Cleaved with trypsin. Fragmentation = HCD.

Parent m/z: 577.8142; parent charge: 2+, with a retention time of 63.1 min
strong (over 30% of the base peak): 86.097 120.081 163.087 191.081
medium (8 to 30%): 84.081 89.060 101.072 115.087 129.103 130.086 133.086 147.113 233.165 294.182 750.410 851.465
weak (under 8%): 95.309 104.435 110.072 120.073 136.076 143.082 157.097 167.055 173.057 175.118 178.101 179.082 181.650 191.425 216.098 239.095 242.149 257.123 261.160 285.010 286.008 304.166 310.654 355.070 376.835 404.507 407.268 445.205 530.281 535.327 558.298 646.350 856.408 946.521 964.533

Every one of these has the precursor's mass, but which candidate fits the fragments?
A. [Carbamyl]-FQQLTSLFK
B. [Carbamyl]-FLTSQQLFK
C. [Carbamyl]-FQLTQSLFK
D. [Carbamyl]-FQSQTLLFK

B

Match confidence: almost certain
Fragment matches:
m/z 84.081: immonium K-NH3
m/z 86.097: immonium L/I
m/z 101.072: immonium Q
m/z 120.081: immonium F
m/z 129.103: y1-H2O
m/z 130.086: y1-NH3
m/z 147.113: y1
m/z 163.087: a1
m/z 191.081: b1
m/z 216.098: SQ internal
m/z 233.165: LF-CO internal
m/z 242.149: QL internal
m/z 257.123: QQ internal
m/z 261.160: LF internal
m/z 294.182: y2
m/z 304.166: b2
m/z 407.268: y3
m/z 445.205: TSQQ internal
m/z 535.327: y4
m/z 646.350: y5-NH3
m/z 750.410: y6
m/z 851.465: y7